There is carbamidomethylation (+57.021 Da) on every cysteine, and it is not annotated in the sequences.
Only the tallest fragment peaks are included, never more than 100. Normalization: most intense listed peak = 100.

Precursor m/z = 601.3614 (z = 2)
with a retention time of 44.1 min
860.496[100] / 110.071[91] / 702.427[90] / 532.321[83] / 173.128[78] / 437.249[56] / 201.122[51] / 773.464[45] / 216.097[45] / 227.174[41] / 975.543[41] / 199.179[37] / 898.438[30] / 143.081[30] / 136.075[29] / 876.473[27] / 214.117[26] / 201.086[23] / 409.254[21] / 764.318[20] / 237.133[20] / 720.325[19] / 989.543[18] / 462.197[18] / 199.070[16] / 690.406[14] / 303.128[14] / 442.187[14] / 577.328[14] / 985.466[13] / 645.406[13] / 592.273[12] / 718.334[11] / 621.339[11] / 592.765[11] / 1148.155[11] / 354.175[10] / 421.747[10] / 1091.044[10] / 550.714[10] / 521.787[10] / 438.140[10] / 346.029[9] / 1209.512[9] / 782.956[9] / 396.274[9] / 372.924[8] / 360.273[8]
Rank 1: ILVGELSTITR (prob. 90%)
Modifications: none
Error: +0.4 ppm
Matched intensity: 13%
Bond coverage: 4 of 10
Order not fixed by the main ion series: G4-E5, S7-R11
Peak identities:
- 199.179: a2
- 227.174: b2
- 577.328: y5
- 690.406: y6
- 876.473: y8
- 975.543: y9
Looks chimeric with: AAAESAGLPLFR (2+), giving b2 143.081, b3 214.117, y4 532.321, y5 645.406, y6 702.427, y7 773.464, y8 860.496, y9 989.543

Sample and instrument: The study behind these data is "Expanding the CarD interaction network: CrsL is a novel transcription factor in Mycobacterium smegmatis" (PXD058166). Organism(s): Mycolicibacterium smegmatis. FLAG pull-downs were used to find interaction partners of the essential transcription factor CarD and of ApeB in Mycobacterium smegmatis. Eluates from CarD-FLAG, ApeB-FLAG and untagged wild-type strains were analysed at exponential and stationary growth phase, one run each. Sample conditions: material: cells; genotype: CarD-FLAG; treatment: anhydrotetracycline induction; dose: 1 ng/mL anhydrotetracycline; time: stationary phase (24 h); medium: Middlebrook 7H9 with 0.2% glycerol and 0.05% Tween 80; extract: anti-FLAG immunoprecipitation eluate. The proteins underwent trypsin digestion. Fragmentation: HCD; instrument: Orbitrap Fusion Lumos.